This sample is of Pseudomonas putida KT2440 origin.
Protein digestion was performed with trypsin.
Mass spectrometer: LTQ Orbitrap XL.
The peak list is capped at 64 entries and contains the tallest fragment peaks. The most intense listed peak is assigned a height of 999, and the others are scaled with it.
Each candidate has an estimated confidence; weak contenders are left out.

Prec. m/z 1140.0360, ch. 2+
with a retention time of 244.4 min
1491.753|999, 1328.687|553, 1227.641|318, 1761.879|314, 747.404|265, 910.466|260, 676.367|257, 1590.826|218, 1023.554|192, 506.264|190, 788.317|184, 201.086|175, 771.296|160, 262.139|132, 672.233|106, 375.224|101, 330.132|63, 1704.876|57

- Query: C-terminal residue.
  Lysine, i.e. K.

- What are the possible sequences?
  GMAEEGNVYTGFLYAGLMIDK - 99%

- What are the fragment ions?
  int(AE) = 201.086, y2 = 262.139, int(AEE) = 330.132, y3 = 375.224, y4 = 506.264, b7-NH3 = 672.233, y6 = 676.367, y7 = 747.404, b8-NH3 = 771.296, b8 = 788.317, y8 = 910.466, y9 = 1023.554, y11 = 1227.641, y12 = 1328.687, y13 = 1491.753, y14 = 1590.826, y15 = 1704.876, y16 = 1761.879

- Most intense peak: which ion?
  m/z 1491.753 corresponds to y13, i.e. the last 13 residues (YTGFLYAGLMIDK), charge 1+.

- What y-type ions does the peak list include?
  y2, y3, y4, y6, y7, y8, y9, y11, y12, y13, y14, y15 and y16.

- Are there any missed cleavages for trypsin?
  None present.